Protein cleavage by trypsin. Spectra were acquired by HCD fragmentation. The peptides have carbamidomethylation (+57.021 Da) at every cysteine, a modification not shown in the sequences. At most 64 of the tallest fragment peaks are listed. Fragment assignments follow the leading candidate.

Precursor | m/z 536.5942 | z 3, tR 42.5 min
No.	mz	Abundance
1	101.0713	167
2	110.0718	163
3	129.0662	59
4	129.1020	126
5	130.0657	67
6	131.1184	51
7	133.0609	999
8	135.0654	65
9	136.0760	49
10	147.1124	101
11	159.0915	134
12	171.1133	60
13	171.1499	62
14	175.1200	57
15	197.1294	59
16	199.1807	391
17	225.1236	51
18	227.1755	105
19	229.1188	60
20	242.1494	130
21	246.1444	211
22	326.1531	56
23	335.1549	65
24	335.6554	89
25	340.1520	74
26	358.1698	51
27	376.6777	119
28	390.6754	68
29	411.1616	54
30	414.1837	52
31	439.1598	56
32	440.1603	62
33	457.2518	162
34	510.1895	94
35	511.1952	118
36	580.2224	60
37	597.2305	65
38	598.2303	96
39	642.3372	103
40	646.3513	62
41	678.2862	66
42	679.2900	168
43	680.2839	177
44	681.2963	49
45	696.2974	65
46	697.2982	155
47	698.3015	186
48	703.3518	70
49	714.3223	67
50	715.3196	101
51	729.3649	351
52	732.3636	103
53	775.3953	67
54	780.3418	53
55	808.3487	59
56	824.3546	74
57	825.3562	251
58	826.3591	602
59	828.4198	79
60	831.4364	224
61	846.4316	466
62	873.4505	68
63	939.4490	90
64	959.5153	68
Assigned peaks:
ion	m/z
y8	729.3649
Imm-Q	101.0713
Imm-H	110.0718
y5	457.2518
Imm-W	159.0915
y7	642.3372
b7++	390.6754
a2	171.1133
y1	175.1200
b7	780.3418
Putative peptide: TPSGHNWVSGQGAGPR - 0.80